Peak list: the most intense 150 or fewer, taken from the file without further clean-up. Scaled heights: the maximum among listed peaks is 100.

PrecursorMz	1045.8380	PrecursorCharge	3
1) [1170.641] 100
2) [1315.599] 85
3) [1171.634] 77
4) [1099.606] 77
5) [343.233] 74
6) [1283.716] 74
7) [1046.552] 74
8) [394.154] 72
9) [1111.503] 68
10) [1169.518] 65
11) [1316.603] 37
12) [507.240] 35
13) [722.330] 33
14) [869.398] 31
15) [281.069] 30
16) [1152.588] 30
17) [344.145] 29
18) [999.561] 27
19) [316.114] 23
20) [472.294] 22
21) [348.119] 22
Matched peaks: y3 343.233, y11 1099.606, y12 1170.641, y13 1283.716, b2 281.069, b3 394.154, b4 507.240, b6 722.330, b7 869.398, b9 1111.503, b11 1315.599, internal-DAE 316.114, b11 13C 1316.603
Matches: {"C(pyrocam)HIISQFNQGFYDC(cam)VIATDAEVLGAPVK": 0.40}

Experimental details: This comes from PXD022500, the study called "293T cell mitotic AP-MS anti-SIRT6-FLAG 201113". Biological source: Homo sapiens. The study asks how SIRT6 and the anaphase-promoting complex (APC/C) regulate each other during mitosis. HEK293T cells stably expressing FLAG-tagged SIRT6 or an empty vector were arrested in mitosis with paclitaxel, and anti-FLAG immunoprecipitates were analysed by affinity purification mass spectrometry to find SIRT6 interaction partners. Sample conditions: strain: HEK293T; material: cells; treatment: paclitaxel (mitotic arrest); time: mitosis; medium: DMEM with 10% fetal bovine serum; extract: anti-FLAG immunoprecipitation, in-gel digest. The sample was digested using trypsin. MS2 spectra: HCD, acquired on Q Exactive HF.